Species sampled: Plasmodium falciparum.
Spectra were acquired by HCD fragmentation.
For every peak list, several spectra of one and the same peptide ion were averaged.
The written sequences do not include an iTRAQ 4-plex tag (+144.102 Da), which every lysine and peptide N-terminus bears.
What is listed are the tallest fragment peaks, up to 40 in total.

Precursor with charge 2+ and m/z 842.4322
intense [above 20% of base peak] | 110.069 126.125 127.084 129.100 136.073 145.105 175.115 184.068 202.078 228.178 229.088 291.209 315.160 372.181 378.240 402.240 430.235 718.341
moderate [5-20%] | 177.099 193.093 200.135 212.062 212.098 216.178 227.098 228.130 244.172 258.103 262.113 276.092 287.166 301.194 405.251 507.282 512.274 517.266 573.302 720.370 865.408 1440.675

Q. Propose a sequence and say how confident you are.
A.
1. VGESSNFVFGNNIR (confidence 0.99)

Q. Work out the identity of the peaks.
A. 145.105 intact tag, 175.115 y1, 216.178 a1, 244.172 b1, 301.194 b2, 402.240 y3, 430.235 b3, 517.266 b4, 573.302 y5, 718.341 b6, 720.370 y6, 865.408 b7, 1440.675 y13

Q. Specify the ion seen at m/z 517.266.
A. The ion b4 gives the peak at m/z 517.266; it corresponds to the first 4 residues (VGES), charge 1+.

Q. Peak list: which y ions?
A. y1, y3, y5, y6 and y13.